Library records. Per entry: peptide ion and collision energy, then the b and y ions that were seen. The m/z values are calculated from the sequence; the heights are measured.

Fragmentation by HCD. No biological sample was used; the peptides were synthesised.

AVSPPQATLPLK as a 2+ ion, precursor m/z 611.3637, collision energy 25
147.113 30 y1
171.113 110 b2
258.145 90 b3
357.250 60 y3
434.269 100 y8^2
470.334 20 y4
482.795 999 y9^2
526.311 619 y10^2
571.381 20 y5
642.419 20 y6
770.477 20 y7
865.478 20 b9
867.530 210 y8
964.583 190 y9
1051.615 200 y10

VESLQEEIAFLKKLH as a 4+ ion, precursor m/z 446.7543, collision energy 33
156.077 999 y1
229.118 889 b2
269.161 310 y2
316.150 829 b3
319.721 160 y5^2
393.255 450 y6^2
397.256 250 y3
428.774 929 y7^2
485.316 559 y8^2
525.351 330 y4
549.837 250 y9^2
557.293 50 b5
614.358 280 y10^2
638.435 350 y5
785.503 290 y6
856.540 290 y7
969.624 40 y8

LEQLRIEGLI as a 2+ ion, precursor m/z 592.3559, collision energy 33
132.102 609 y1
243.134 400 b2
245.186 170 y2
371.193 180 b3
470.267 250 b8^2
535.814 150 y9^2
640.378 130 b5
700.435 160 y6
753.462 120 b6
813.519 160 y7
882.504 200 b7
939.526 999 b8
941.578 559 y8
1052.610 579 b9
1070.620 140 y9

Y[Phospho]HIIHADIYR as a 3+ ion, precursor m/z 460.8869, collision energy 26
175.119 100 y1
319.169 20 y5^2
338.182 110 y2
372.665 889 b5^2
381.096 340 b2
387.698 380 y6^2
408.184 140 b6^2
444.240 140 y7^2
451.266 360 y3
465.697 410 b7^2
494.180 240 b3
500.782 250 y8^2
522.239 50 b8^2
566.293 659 y4
569.312 50 y9^2
607.264 370 b4
637.330 999 y5
744.323 120 b5
774.389 80 y6
930.387 30 b7

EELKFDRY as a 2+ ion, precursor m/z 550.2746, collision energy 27
182.081 30 y1
259.092 420 b2
338.182 170 y2
364.690 170 y5^2
372.177 80 b3
421.232 619 y6^2
453.209 210 y3
459.738 340 b7^2
485.753 130 y7^2
500.271 20 b4
600.278 999 y4
647.340 20 b5
728.373 579 y5
762.367 50 b6
841.457 420 y6
918.468 10 b7
970.499 10 y7

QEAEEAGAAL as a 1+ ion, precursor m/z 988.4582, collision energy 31
258.108 933 b2
329.146 999 b3
458.188 789 b4
587.231 486 b5
658.268 289 b6
715.289 276 b7
786.326 381 b8